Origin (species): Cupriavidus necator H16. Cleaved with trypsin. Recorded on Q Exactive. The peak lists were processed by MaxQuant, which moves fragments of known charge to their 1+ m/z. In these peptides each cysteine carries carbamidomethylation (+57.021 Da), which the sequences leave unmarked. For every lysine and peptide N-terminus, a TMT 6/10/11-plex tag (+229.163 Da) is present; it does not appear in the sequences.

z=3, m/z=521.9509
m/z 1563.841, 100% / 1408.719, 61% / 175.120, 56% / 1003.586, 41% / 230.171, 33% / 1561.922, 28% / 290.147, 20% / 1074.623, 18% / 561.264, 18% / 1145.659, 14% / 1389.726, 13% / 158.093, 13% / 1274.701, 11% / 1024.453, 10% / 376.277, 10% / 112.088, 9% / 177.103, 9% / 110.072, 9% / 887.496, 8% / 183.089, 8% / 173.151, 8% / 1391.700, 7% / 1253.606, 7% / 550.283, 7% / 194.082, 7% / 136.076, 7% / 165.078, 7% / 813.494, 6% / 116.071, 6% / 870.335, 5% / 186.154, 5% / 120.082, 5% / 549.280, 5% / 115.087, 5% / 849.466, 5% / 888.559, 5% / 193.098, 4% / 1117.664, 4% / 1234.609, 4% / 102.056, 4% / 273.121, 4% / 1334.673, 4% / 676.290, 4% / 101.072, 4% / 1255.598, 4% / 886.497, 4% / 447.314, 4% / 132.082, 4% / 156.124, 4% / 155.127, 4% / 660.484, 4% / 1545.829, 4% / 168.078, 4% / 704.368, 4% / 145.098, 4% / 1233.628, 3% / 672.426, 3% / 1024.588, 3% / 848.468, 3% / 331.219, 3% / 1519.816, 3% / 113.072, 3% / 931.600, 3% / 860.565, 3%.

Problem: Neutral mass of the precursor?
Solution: Take the m/z, subtract 1.00728, multiply what remains by 3, and you get 1562.831 Da.

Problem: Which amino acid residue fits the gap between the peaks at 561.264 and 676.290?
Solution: That is a gap of 115.026, so it matches aspartate (D) (residue mass 115.027).

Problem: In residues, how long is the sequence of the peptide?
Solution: The peptide is 10 residues long.

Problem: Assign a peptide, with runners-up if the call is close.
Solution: TKAEDAAEDR
How sure: 99%

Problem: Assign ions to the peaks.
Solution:
imm. E 102.056
imm. R-NH3 112.088
y1-NH3 158.093
y1 175.120
tag ion 230.171
y2-NH3 273.121
y2 290.147
b1 331.219
y5 561.264
a2 660.484
y6 676.290
a4 860.565
b4 888.559
b5 1003.586
b6 1074.623
a7 1117.664
b7 1145.659
y9 1233.628
b8 1274.701
b9 1389.726
p 1563.841

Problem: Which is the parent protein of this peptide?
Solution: ATP-dependent protease ATPase subunit HslU (hslU, Q0KF69), residues 122 to 131.

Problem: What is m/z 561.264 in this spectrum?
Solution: The ion at m/z 561.264 is y5, corresponding to the last 5 residues (AAEDR), charge 1+.

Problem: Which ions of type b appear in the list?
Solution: b1, b4, b5, b6, b7, b8 and b9.